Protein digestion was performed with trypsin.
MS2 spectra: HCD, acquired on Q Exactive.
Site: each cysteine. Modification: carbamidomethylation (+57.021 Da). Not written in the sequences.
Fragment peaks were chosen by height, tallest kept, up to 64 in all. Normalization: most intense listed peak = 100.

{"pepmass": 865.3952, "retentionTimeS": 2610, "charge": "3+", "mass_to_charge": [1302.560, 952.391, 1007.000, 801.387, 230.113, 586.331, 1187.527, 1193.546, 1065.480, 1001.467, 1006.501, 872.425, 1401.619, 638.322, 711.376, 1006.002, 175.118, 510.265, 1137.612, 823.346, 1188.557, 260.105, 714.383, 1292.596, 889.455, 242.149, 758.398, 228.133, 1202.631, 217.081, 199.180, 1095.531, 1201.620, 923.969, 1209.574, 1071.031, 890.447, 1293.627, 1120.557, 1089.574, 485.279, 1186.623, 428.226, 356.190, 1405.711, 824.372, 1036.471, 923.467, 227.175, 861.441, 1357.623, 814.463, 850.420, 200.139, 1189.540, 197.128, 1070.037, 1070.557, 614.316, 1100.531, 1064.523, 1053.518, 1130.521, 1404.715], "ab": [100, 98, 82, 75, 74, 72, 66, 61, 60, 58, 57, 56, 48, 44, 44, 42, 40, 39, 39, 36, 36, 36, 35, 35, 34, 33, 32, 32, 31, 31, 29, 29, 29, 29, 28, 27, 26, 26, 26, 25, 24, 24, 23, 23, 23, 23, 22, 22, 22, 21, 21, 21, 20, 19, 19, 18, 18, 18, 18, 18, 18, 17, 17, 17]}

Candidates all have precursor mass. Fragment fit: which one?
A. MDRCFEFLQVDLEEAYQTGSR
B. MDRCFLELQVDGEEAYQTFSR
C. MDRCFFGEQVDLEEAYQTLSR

Choice B, MDRCFLELQVDGEEAYQTFSR.

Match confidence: confident, 99%
Peak labels:
175.118: y1 +R
510.265: y4 +TFS
638.322: y5 +Q
801.387: y6 +Y
872.425: y7 +A
1001.467: y8 +E
1130.521: y9 +E
1187.527: y10 +G
1302.560: y11 +D
1401.619: y12 +V
823.346: b6
952.391: b7 +E
1065.480: b8 +L
1193.546: b9 +Q
1292.596: b10 +V